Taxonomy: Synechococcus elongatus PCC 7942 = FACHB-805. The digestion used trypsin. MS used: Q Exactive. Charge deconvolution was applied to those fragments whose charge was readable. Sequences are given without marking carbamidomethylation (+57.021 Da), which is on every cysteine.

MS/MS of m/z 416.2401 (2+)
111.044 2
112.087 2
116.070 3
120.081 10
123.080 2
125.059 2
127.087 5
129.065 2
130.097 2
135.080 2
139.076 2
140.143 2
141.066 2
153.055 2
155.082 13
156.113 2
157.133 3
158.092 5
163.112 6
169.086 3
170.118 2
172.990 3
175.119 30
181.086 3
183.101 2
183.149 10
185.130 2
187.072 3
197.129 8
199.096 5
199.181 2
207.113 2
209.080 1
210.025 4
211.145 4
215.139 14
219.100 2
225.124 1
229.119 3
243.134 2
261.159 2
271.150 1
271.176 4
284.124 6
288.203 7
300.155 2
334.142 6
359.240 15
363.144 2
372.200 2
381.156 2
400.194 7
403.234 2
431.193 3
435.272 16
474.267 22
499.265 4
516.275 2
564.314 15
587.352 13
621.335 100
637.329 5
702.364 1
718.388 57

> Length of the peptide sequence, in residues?
It has 7 residues.

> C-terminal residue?
R, that is, arginine.

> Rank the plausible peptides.
* LPGEFLR [near certain, 99%]

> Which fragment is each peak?
621.335 → y5
718.388 → y6
175.119 → y1
435.272 → y3
564.314 → y4
155.082 → internal-PG
120.081 → immonium F
183.149 → a2
288.203 → y2
334.142 → internal-GEF
284.124 → internal-PGE
158.092 → y1-NH3
127.087 → internal-PG-CO
211.145 → b2
271.176 → y2-NH3
431.193 → internal-PGEF
187.072 → internal-GE
261.159 → internal-FL
112.087 → immonium R-NH3